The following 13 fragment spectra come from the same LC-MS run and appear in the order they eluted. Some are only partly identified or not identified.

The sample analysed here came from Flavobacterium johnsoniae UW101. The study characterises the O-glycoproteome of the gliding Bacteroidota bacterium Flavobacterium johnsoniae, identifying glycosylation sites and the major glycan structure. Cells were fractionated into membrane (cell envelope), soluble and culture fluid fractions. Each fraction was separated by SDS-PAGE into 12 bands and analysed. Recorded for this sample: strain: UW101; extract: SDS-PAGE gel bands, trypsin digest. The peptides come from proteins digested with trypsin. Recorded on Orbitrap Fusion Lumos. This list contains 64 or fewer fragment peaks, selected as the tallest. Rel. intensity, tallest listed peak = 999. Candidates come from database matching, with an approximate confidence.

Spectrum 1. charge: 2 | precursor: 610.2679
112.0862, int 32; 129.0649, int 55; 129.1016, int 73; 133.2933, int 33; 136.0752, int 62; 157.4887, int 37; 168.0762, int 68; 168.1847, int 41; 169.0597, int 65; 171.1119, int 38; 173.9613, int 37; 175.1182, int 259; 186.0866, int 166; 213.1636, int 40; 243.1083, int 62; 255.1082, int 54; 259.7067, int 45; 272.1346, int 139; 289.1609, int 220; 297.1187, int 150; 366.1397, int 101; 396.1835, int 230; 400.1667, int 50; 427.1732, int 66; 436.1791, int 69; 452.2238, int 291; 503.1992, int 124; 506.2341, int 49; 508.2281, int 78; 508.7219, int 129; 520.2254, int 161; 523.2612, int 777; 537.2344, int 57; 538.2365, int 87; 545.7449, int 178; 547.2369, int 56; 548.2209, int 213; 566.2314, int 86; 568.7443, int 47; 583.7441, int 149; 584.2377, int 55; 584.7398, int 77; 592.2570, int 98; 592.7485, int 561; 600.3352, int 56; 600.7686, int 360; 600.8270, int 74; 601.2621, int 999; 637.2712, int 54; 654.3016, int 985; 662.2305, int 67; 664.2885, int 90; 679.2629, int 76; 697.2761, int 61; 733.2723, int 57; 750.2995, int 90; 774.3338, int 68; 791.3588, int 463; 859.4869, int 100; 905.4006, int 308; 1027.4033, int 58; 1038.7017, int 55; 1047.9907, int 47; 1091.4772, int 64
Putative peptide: Q(+0.98)GQNHMAYNR
ID confidence: uncertain
Not ruled out: QGQ(+0.98)NHMAYNR (outside chance); QGQNHMAYNR isolated at M+1 (outside chance); QGQN(+0.98)HMAYNR (outside chance)
Peak labels (top candidate): 175.1182: y1, 289.1609: y2, 452.2238: y3, 523.2612: y4, 654.3016: y5, 791.3588: y6, 396.1835: y6^2, 905.4006: y7, 545.7449: y9^2, 566.2314: b5, 697.2761: b6, 272.1346: y2-NH3, 506.2341: y4-NH3, 637.2712: y5-NH3, 774.3338: y6-NH3, 508.7219: y8-NH3^2, 537.2344: y9-NH3^2, 169.0597: b2-H2O, 297.1187: b3-H2O, 548.2209: b5-H2O, 679.2629: b6-H2O, 750.2995: b7-H2O, 1027.4033: b9-H2O, 538.2365: a5, 601.2621: parent-H2O^2, 186.0866: internal GQ, 243.1083: internal QN, 112.0862: imm(R-NH3), 136.0752: imm(Y)

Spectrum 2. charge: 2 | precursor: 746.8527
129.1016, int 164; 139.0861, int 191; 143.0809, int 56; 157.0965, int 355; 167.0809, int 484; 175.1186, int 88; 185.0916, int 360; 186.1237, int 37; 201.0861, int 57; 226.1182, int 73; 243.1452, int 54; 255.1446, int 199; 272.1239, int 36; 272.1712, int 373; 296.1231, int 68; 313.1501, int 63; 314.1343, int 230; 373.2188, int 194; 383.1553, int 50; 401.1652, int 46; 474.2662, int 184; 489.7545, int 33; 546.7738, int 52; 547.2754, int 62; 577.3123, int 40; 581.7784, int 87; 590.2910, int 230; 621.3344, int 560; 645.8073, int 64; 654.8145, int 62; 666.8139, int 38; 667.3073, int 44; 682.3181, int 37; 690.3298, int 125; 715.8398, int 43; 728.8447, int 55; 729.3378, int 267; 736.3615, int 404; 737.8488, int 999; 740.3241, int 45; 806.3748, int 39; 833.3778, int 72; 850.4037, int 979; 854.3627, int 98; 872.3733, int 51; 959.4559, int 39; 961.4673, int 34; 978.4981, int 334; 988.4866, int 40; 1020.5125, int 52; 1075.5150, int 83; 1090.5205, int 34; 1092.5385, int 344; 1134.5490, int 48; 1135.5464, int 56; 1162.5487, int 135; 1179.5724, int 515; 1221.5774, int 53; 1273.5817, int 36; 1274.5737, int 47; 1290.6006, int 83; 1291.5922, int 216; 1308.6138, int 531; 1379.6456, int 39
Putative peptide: (+42.01)-AAESNKNDFTTPR
ID confidence: probable
Peak labels: 175.1186: y1, 272.1712: y2, 373.2188: y3, 474.2662: y4, 621.3344: y5, 736.3615: y6, 850.4037: y7, 978.4981: y8, 489.7545: y8^2, 1092.5385: y9, 546.7738: y9^2, 1179.5724: y10, 590.2910: y10^2, 1308.6138: y11, 654.8145: y11^2, 1379.6456: y12, 690.3298: y12^2, 185.0916: b2, 314.1343: b3, 401.1652: b4, 872.3733: b8, 255.1446: y2-NH3, 833.3778: y7-NH3, 961.4673: y8-NH3, 1075.5150: y9-NH3, 1162.5487: y10-NH3, 581.7784: y10-NH3^2, 1290.6006: y11-H2O, 1291.5922: y11-NH3, 645.8073: y11-H2O^2, 167.0809: b2-H2O, 296.1231: b3-H2O, 383.1553: b4-H2O, 313.1501: b6-H2O^2, 740.3241: b7-NH3, 854.3627: b8-H2O, 157.0965: a2, 737.8488: parent-H2O^2, 201.0861: internal AE, 243.1452: internal NK, 547.2754: y9^2 iso1

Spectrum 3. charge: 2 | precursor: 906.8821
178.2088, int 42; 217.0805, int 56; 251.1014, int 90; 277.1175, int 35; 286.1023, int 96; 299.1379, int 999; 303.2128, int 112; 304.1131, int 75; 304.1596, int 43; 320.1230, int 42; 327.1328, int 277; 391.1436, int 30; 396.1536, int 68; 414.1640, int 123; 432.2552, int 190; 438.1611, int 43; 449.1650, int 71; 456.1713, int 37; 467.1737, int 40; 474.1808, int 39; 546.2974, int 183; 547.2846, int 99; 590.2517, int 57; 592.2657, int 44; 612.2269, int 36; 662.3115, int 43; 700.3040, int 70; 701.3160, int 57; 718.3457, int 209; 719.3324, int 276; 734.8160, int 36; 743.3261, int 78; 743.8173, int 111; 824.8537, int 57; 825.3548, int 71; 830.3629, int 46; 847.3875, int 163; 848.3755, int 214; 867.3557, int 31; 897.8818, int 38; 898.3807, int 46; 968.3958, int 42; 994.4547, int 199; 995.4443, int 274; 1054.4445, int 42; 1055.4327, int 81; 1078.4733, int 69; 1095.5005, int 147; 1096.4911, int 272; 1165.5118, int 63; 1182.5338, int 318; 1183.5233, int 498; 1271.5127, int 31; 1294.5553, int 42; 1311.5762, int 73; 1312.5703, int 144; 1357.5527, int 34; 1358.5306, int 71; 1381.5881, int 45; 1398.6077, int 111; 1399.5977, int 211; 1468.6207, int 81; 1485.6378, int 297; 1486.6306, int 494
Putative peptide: YYSSESTFEGDN(+0.98)ERK
ID confidence: secure
Peak labels: 303.2128: y2, 432.2552: y3, 547.2846: y4, 662.3115: y5, 719.3324: y6, 848.3755: y7, 995.4443: y8, 1096.4911: y9, 1183.5233: y10, 592.2657: y10^2, 1312.5703: y11, 1399.5977: y12, 700.3040: y12^2, 1486.6306: y13, 743.8173: y13^2, 825.3548: y14^2, 327.1328: b2, 414.1640: b3, 701.3160: y6-H2O, 830.3629: y7-H2O, 1078.4733: y9-H2O, 1165.5118: y10-H2O, 1294.5553: y11-H2O, 1381.5881: y12-H2O, 1468.6207: y13-H2O, 734.8160: y13-H2O^2, 396.1536: b3-H2O, 612.2269: b5-H2O, 299.1379: a2, 897.8818: parent-H2O^2, 217.0805: internal SE, 251.1014: internal YS, 277.1175: internal FE, 286.1023: internal SSE-H2O, 304.1131: internal SSE, 391.1436: internal SSES, 449.1650: internal FEGD, 898.3807: parent-H2O^2 iso1

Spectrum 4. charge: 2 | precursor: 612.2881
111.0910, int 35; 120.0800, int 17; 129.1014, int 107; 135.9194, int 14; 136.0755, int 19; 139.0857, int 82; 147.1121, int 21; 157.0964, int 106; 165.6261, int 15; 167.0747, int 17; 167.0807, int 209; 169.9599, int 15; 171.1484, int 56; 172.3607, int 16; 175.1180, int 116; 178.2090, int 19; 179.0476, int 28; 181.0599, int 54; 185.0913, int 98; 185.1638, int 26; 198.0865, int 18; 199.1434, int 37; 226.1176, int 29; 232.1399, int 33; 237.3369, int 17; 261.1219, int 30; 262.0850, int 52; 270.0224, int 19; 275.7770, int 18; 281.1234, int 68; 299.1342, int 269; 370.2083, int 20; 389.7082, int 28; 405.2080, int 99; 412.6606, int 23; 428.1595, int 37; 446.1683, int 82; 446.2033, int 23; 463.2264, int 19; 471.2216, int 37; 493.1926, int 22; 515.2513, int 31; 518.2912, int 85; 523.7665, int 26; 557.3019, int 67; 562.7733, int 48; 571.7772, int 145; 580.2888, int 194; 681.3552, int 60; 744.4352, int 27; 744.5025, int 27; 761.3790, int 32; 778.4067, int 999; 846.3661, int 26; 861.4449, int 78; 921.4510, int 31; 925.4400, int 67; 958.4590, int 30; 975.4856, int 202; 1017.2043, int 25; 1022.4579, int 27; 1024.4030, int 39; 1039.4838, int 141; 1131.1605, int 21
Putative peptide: (+42.01)-AANM(+15.99)PYITER
ID confidence: favoured
Peak labels: 175.1180: y1, 405.2080: y3, 518.2912: y4, 681.3552: y5, 778.4067: y6, 389.7082: y6^2, 925.4400: y7, 463.2264: y7^2, 1039.4838: y8, 185.0913: b2, 299.1342: b3, 446.1683: b4, 761.3790: y6-NH3, 861.4449: y7-CH4SO, 975.4856: y8-CH4SO, 1022.4579: y8-NH3, 167.0807: b2-H2O, 281.1234: b3-H2O, 428.1595: b4-H2O, 157.0964: a2, 580.2888: parent-CH4SO^2, 261.1219: internal PY, 262.0850: internal NM(+15.99), 136.0755: imm(Y)

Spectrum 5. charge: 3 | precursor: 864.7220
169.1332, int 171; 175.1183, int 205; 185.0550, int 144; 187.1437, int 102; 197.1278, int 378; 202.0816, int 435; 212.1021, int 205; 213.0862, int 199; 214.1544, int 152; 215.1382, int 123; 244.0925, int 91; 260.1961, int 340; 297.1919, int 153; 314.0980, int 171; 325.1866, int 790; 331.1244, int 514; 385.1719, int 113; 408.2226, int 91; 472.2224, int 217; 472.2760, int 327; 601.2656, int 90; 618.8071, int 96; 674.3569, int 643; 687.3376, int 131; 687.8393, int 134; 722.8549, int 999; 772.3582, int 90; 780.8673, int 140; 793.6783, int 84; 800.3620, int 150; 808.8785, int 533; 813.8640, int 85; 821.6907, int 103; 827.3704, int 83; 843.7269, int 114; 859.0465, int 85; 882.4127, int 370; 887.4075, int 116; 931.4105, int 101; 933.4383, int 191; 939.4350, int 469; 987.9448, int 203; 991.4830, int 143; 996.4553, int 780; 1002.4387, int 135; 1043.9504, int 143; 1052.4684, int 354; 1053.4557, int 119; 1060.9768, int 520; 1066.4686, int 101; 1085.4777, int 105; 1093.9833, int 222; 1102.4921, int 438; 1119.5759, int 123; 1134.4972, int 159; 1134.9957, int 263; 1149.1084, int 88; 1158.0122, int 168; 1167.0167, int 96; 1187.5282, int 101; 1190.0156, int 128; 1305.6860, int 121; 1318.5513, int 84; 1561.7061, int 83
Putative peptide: (+26.02)-IGQM(+15.99)ENNFGDAHFRGSDNGNTIR
ID confidence: probable
Peak labels: 175.1183: y1, 674.3569: y6, 933.4383: y9, 618.8071: y11^2, 687.3376: y12^2, 722.8549: y13^2, 808.8785: y15^2, 882.4127: y16^2, 939.4350: y17^2, 996.4553: y18^2, 1060.9768: y19^2, 1134.4972: y20^2, 197.1278: b2, 325.1866: b3, 472.2224: b4, 601.2656: b5, 772.3582: y7-NH3, 800.3620: y15-NH3^2, 987.9448: y18-NH3^2, 1052.4684: y19-NH3^2, 1102.4921: y20-CH4SO^2, 1190.0156: y21-NH3^2, 408.2226: b4-CH4SO, 169.1332: a2, 297.1919: a3, 859.0465: parent-NH3^3, 187.1437: internal TI-CO, 215.1382: internal TI, 244.0925: internal EN, 687.8393: y12^2 iso1, 1134.9957: y20^2 iso1

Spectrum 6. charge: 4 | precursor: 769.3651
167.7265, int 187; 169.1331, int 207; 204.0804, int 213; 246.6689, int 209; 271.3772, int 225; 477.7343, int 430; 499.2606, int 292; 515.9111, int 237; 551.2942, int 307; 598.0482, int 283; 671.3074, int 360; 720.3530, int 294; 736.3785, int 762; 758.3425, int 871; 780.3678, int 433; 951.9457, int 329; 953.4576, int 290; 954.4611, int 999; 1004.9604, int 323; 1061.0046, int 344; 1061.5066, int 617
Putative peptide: KGAFFANPC(+57.02)YTQIHPTC(+71.04)IPVSGDHQSK
ID confidence: outside chance
Peak labels: 499.2606: y4, 671.3074: y6, 758.3425: y7, 954.4611: y9, 477.7343: y9^2, 720.3530: y13^2, 780.3678: y20^3, 551.2942: b5, 736.3785: b7, 1061.0046: b18^2, 1061.5066: b18^2 iso1

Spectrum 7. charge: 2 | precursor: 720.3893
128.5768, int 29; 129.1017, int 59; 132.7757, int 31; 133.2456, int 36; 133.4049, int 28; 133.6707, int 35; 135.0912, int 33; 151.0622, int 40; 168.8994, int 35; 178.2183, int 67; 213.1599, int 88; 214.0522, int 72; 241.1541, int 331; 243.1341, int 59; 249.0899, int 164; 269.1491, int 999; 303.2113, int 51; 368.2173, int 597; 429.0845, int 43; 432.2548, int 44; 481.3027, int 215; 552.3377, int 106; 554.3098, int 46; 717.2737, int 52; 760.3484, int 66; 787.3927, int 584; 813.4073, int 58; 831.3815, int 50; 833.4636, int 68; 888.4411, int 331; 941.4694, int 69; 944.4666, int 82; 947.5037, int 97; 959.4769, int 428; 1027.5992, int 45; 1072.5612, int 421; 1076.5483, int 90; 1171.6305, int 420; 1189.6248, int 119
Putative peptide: (+26.02)-IEVLATPEEERK
ID confidence: probable
Peak labels: 303.2113: y2, 432.2548: y3, 787.3927: y6, 888.4411: y7, 959.4769: y8, 1072.5612: y9, 1171.6305: y10, 269.1491: b2, 368.2173: b3, 481.3027: b4, 552.3377: b5, 129.1017: y1-H2O, 941.4694: y8-H2O, 241.1541: a2, 213.1599: internal VL

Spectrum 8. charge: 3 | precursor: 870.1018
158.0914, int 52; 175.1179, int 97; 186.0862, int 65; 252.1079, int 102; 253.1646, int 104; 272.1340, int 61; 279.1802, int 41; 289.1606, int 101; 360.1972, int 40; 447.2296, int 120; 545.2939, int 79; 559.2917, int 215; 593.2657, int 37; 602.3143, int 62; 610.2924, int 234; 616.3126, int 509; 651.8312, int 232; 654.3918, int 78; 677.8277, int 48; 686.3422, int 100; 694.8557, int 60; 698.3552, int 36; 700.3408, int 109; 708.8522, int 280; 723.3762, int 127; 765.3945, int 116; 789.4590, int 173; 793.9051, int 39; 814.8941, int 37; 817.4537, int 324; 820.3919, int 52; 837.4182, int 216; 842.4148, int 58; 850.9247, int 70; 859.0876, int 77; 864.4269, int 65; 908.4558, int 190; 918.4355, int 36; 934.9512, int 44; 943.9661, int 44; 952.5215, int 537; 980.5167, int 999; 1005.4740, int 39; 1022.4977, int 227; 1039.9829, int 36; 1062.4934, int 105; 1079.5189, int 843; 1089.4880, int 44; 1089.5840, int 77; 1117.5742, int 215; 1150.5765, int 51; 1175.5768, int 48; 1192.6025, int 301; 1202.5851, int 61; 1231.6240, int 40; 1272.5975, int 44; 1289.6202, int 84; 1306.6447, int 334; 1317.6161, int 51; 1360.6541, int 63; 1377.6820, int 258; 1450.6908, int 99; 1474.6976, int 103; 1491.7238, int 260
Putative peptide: (+26.02)-IRLTGSYYHNANLGNANIYSANR
ID confidence: probable
Peak labels: 175.1179: y1, 289.1606: y2, 360.1972: y3, 447.2296: y4, 610.2924: y5, 723.3762: y6, 837.4182: y7, 908.4558: y8, 1022.4977: y9, 1079.5189: y10, 1192.6025: y11, 1306.6447: y12, 1377.6820: y13, 1491.7238: y14, 814.8941: y15^2, 654.3918: b6, 817.4537: b7, 980.5167: b8, 1117.5742: b9, 559.2917: b9^2, 1231.6240: b10, 616.3126: b10^2, 651.8312: b11^2, 708.8522: b12^2, 765.3945: b13^2, 793.9051: b14^2, 850.9247: b15^2, 158.0914: y1-NH3, 272.1340: y2-NH3, 593.2657: y5-NH3, 820.3919: y7-NH3, 1005.4740: y9-NH3, 1062.4934: y10-NH3, 1175.5768: y11-NH3, 1289.6202: y12-NH3, 1360.6541: y13-NH3, 1474.6976: y14-NH3, 279.1802: b2-NH3, 700.3408: b12-NH3^2, 842.4148: b15-NH3^2, 934.9512: b17-NH3^2, 789.4590: a7, 952.5215: a8, 1089.5840: a9, 864.4269: parent-NH3^3, 186.0862: internal NA, 252.1079: internal HN

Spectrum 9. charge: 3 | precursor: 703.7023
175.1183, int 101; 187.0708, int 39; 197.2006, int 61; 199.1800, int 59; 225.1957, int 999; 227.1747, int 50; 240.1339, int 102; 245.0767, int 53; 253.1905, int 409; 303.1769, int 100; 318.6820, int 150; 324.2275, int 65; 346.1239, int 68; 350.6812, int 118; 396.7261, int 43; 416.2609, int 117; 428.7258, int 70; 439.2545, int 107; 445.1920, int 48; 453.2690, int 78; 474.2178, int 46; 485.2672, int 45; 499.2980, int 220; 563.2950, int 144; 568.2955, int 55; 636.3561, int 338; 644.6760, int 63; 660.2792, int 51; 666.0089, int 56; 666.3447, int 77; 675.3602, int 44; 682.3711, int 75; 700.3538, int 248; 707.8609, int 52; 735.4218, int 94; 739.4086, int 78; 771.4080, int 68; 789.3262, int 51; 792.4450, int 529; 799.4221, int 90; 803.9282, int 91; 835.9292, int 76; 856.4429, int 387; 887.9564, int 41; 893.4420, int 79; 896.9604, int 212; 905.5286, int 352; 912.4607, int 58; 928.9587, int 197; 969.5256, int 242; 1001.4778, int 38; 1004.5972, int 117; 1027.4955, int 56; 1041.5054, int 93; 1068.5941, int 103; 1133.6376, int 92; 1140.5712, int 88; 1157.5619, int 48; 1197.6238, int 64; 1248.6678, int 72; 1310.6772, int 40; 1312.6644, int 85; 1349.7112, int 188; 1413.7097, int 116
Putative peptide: (+26.02)-ILADEKTDEVLGVHM(+15.99)IGAR
ID confidence: favoured
Peak labels: 175.1183: y1, 303.1769: y3, 416.2609: y4, 563.2950: y5, 700.3538: y6, 350.6812: y6^2, 799.4221: y7, 856.4429: y8, 428.7258: y8^2, 969.5256: y9, 485.2672: y9^2, 1068.5941: y10, 1312.6644: y12, 1413.7097: y13, 771.4080: y14^2, 835.9292: y15^2, 893.4420: y16^2, 928.9587: y17^2, 253.1905: b2, 324.2275: b3, 439.2545: b4, 568.2955: b5, 912.4607: b8, 1041.5054: b9, 1140.5712: b10, 1310.6772: b12, 499.2980: y5-CH4SO, 636.3561: y6-CH4SO, 318.6820: y6-CH4SO^2, 735.4218: y7-CH4SO, 792.4450: y8-CH4SO, 396.7261: y8-CH4SO^2, 905.5286: y9-CH4SO, 453.2690: y9-CH4SO^2, 1004.5972: y10-CH4SO, 1133.6376: y11-CH4SO, 1248.6678: y12-CH4SO, 1349.7112: y13-CH4SO, 739.4086: y14-CH4SO^2, 803.9282: y15-CH4SO^2, 896.9604: y17-CH4SO^2, 225.1957: a2, 682.3711: parent-CH4SO^3, 187.0708: internal AD, 245.0767: internal DE, 346.1239: internal TDE, 445.1920: internal TDEV, 474.2178: internal DEKT

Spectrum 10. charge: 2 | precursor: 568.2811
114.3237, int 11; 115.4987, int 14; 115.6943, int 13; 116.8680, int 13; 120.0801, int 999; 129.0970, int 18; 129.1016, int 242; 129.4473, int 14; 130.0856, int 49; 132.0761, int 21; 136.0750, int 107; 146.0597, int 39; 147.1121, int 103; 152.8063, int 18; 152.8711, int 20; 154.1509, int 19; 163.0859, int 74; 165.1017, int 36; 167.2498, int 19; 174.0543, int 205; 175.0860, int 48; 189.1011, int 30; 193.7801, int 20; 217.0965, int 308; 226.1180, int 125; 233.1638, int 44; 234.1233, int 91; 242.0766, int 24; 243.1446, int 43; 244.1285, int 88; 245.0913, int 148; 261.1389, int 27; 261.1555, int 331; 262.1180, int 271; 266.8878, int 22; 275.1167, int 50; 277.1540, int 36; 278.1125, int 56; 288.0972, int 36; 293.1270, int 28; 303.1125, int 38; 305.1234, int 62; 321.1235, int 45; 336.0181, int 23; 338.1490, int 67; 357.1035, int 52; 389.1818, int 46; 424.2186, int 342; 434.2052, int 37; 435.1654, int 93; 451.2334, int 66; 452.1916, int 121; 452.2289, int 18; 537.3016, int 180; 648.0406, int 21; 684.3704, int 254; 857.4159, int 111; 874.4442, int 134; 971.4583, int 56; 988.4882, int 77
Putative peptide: FNW(+3.99)FLYNK
ID confidence: probable
Peak labels: 147.1121: y1, 261.1555: y2, 424.2186: y3, 537.3016: y4, 684.3704: y5, 874.4442: y6, 988.4882: y7, 262.1180: b2, 452.1916: b3, 129.1016: y1-H2O, 130.0856: y1-NH3, 243.1446: y2-H2O, 244.1285: y2-NH3, 857.4159: y6-NH3, 245.0913: b2-NH3, 435.1654: b3-NH3, 234.1233: a2, 277.1540: internal LY, 278.1125: internal YN, 305.1234: internal NW(+3.99), 338.1490: internal W(+3.99)F, 451.2334: internal W(+3.99)FL, 120.0801: imm(F), 136.0750: imm(Y)

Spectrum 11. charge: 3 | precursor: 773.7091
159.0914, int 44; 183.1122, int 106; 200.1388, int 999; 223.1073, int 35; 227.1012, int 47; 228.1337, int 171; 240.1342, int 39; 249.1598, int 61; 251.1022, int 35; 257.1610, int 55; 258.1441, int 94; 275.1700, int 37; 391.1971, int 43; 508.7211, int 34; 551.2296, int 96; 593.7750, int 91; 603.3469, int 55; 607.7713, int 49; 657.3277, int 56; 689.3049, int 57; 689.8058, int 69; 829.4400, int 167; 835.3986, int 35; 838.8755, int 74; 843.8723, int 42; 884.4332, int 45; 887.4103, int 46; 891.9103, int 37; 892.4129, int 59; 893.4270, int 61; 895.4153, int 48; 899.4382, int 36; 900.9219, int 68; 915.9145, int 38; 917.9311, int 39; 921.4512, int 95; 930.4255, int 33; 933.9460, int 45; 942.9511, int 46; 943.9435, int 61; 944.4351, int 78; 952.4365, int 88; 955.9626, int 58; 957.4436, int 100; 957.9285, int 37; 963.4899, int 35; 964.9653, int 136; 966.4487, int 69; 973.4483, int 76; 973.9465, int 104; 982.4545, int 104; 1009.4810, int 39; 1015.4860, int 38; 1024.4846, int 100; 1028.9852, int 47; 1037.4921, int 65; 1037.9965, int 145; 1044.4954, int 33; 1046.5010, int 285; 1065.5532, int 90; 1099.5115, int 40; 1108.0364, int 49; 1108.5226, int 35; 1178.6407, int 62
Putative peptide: NIYSGTIQEGIYLPEGGTIQK and a calcium ion in place of two protons (+37.947 Da), position not fixed by the fragments
ID confidence: uncertain
Peak labels: 275.1700: y2, 603.3469: y6, 829.4400: y8, 921.4512: y17^2, 964.9653: y18^2, 1046.5010: y19^2, 228.1337: b2, 391.1971: b3, 257.1610: y2-H2O, 258.1441: y2-NH3, 884.4332: y16-NH3^2, 955.9626: y18-H2O^2, 1037.4921: y19-H2O^2, 200.1388: a2, 223.1073: internal YS-CO, 227.1012: internal PE, 251.1022: internal YS, 1037.9965: y19-H2O^2 iso1

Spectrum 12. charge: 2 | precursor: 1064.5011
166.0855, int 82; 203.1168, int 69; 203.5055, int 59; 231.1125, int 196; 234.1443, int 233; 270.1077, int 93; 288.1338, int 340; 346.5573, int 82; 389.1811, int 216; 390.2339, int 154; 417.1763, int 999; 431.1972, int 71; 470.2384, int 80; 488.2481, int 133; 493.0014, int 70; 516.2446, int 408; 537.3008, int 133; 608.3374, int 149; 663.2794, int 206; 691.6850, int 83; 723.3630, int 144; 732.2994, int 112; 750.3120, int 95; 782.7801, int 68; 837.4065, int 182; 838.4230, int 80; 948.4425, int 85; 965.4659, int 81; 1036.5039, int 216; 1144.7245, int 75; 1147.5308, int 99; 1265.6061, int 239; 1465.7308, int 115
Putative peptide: (+26.02)-FGGEVM(+15.99)SLTQAQNDAFGVSK
ID confidence: probable
Peak labels: 234.1443: y2, 390.2339: y4, 537.3008: y5, 608.3374: y6, 723.3630: y7, 837.4065: y8, 965.4659: y9, 1036.5039: y10, 1265.6061: y12, 1465.7308: y14, 231.1125: b2, 288.1338: b3, 417.1763: b4, 516.2446: b5, 663.2794: b6, 750.3120: b7, 948.4425: y9-NH3, 1147.5308: y11-NH3, 732.2994: b7-H2O, 203.1168: a2, 389.1811: a4, 488.2481: a5

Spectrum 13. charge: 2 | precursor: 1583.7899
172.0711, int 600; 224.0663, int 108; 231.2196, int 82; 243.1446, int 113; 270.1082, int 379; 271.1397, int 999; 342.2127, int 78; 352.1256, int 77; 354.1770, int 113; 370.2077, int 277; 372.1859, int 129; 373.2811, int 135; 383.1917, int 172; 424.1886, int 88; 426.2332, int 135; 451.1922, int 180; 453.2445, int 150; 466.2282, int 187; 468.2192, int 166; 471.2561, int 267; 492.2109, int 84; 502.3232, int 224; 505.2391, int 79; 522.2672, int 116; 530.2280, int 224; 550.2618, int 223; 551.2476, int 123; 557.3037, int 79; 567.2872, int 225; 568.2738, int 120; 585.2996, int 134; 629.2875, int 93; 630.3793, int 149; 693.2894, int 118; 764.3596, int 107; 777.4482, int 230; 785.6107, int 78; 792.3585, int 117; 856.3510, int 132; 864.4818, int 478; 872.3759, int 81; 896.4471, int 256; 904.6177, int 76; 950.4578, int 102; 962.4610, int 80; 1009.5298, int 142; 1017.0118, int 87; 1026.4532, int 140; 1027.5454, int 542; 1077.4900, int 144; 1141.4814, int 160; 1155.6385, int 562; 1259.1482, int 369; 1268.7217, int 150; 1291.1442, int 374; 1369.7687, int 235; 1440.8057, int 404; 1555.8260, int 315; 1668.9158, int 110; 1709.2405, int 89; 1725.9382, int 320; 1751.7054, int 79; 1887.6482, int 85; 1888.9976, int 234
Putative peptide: GNVVTNPGDLM(+15.99)YYGIDATIKYSFQELIK isolated at M+1
ID confidence: probable
Not ruled out: GNVVTNP(+15.99)GDLMYYGIDATIKYSFQELIK isolated at M+1 (outside chance)
The doubt is over which residue is modified.
Peak labels (top candidate): 373.2811: y3, 502.3232: y4, 630.3793: y5, 777.4482: y6, 864.4818: y7, 1027.5454: y8, 1155.6385: y9, 1268.7217: y10, 1369.7687: y11, 1440.8057: y12, 1555.8260: y13, 1668.9158: y14, 1725.9382: y15, 1888.9976: y16, 1291.1442: y22^2, 172.0711: b2, 271.1397: b3, 370.2077: b4, 471.2561: b5, 585.2996: b6, 1009.5298: y8-H2O, 1259.1482: y22-CH4SO^2, 453.2445: b5-H2O, 567.2872: b6-H2O, 568.2738: b6-NH3, 950.4578: b10-NH3, 243.1446: a3, 342.2127: a4, 557.3037: a6, 270.1082: internal PGD, 383.1917: internal PGDL, 424.1886: internal LM(+15.99)Y, 492.2109: internal SFQE, 530.2280: internal PGDLM(+15.99), 693.2894: internal PGDLM(+15.99)Y